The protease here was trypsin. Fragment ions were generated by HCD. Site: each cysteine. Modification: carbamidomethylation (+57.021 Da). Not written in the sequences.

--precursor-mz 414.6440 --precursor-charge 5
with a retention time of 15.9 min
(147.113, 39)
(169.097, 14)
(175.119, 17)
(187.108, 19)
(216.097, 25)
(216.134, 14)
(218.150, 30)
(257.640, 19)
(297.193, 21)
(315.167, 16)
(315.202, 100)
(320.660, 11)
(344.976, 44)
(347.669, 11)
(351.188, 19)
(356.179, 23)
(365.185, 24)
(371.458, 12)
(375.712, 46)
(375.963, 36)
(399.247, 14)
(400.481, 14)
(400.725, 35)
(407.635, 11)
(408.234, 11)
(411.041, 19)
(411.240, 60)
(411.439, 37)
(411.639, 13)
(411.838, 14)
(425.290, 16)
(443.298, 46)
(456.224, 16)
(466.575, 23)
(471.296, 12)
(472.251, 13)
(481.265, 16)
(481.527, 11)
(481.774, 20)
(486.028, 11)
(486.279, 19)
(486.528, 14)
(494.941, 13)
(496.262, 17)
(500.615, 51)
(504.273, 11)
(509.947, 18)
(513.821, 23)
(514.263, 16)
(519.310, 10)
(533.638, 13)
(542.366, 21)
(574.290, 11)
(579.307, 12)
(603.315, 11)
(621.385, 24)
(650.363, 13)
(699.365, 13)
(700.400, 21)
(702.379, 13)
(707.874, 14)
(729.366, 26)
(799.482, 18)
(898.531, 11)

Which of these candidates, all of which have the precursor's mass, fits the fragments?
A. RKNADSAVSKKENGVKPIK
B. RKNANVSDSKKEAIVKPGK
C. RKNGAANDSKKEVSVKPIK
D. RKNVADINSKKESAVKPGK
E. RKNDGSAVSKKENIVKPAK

E, sequence RKNDGSAVSKKENIVKPAK. Matched b and y ion counts: 2 for A, 2 for B, 2 for C, 3 for D and 17 for E.

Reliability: secure
Peak identities: {"y1": 147.113, "PA internal": 169.097, "VS internal": 187.108, "GSA internal": 216.097, "SK internal": 216.134, "y2": 218.150, "b4²⁺": 257.640, "y3-H2O": 297.193, "GSAV internal": 315.167, "y3": 315.202, "b6-H2O²⁺": 320.660, "b7-H2O²⁺": 356.179, "b7²⁺": 365.185, "b3": 399.247, "precursor-H2O⁵⁺": 411.041, "precursor-NH3⁵⁺": 411.240, "precursor-NH3⁵⁺ M+1": 411.439, "precursor-NH3⁵⁺ M+2": 411.639, "precursor-NH3⁵⁺ M+3": 411.838, "y4-H2O": 425.290, "y4": 443.298, "y13³⁺": 471.296, "b13³⁺": 472.251, "b4-H2O": 496.262, "b14³⁺": 509.947, "y9²⁺": 513.821, "y15³⁺": 519.310, "y5": 542.366, "y11²⁺": 621.385, "b13-NH3²⁺": 699.365, "b13²⁺": 707.874, "b7": 729.366, "y8": 898.531}